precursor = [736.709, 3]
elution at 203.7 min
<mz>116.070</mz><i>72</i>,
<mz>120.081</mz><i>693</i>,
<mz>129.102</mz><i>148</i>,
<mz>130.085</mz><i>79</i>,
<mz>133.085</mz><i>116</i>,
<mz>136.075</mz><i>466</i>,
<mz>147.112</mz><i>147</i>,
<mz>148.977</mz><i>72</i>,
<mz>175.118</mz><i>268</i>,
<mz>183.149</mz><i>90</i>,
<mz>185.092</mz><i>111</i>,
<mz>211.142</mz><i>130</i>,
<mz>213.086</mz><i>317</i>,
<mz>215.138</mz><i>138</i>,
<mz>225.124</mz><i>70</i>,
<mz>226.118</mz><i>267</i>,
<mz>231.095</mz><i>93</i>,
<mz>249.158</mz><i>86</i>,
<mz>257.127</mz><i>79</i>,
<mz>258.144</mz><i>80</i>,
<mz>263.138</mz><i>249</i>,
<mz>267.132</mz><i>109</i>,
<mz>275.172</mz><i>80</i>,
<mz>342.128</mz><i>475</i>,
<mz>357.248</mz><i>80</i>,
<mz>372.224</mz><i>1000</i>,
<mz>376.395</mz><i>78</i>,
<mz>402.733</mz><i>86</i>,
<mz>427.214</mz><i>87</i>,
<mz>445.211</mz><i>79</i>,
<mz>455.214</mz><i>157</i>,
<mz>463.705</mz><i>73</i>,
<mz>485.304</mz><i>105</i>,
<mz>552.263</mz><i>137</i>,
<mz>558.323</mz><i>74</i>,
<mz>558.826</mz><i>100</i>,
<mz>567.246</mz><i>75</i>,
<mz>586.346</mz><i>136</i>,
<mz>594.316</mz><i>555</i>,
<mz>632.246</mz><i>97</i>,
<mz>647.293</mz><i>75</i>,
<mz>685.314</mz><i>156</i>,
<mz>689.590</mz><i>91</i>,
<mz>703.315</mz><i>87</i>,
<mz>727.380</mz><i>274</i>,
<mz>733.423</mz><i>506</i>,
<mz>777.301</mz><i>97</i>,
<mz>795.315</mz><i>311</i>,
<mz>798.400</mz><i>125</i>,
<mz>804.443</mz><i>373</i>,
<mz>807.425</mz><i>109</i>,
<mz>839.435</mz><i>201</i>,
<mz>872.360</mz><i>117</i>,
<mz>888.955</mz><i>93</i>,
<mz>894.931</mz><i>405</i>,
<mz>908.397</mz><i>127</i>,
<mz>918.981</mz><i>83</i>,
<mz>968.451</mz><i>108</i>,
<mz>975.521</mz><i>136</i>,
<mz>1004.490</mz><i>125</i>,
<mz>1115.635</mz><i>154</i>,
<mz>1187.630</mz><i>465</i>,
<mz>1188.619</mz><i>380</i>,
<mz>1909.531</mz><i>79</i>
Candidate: TTEDGQYIIPDEIFTIPQK
Assignment confidence: 0.99
Calculated monoisotopic mass: 2207.0998 Da | Intensity explained: 57% | Backbone bonds with an ion: 10 of 18 | Protein: Macrophage-expressed gene 1 protein (MPEG1, Q2M385) | Location: 72-90 | Neutral mass: 2207.105 Da | Residues whose order the peaks leave open: T1-Q6, P10-I13
Annotation:
* 147.112 = y1
* 275.172 = y2
* 372.224 = y3
* 485.304 = y4
* 586.346 = y5
* 733.423 = y6
* 1187.630 = y10
* 594.316 = y10(2+)
* 632.246 = b6
* 795.315 = b7
* 908.397 = b8
* 129.102 = y1-H2O
* 130.085 = y1-NH3
* 258.144 = y2-NH3
* 185.092 = b2-H2O
* 777.301 = b7-H2O
* 183.149 = IP-CO internal
* 211.142 = IP internal
* 213.086 = PD internal
* 215.138 = TI internal
* 226.118 = PQ internal
* 231.095 = TE internal
* 342.128 = PDE internal
* 455.214 = IPDE internal
* 120.081 = immonium F
* 136.075 = immonium Y

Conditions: The sample analysed here came from Homo sapiens. The sample: material: colorectal tissue, microdissected cells (FFPE); clinical group: normal mucosa. The digestion used trypsin. MS2 fragmentation method: HCD.